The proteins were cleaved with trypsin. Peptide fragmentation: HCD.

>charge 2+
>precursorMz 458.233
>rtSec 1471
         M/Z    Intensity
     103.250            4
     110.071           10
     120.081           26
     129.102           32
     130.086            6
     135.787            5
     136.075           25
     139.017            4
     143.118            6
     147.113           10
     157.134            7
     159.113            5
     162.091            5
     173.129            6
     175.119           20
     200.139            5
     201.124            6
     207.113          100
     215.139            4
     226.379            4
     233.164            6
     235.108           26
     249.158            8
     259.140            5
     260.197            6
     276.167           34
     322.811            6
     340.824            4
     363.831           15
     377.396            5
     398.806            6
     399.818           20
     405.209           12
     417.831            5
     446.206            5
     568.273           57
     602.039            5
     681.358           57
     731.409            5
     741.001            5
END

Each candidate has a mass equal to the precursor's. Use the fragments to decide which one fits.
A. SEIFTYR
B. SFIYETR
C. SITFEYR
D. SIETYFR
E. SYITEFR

B. The counts of b and y ions that match are 1 for A, 6 for B, 2 for C, 2 for D and 1 for E.

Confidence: 0.99
Ions assigned:
175.119 → y1
276.167 → y2
405.209 → y3
568.273 → y4
681.358 → y5
235.108 → b2
259.140 → y2-NH3
207.113 → a2
120.081 → F immonium
136.075 → Y immonium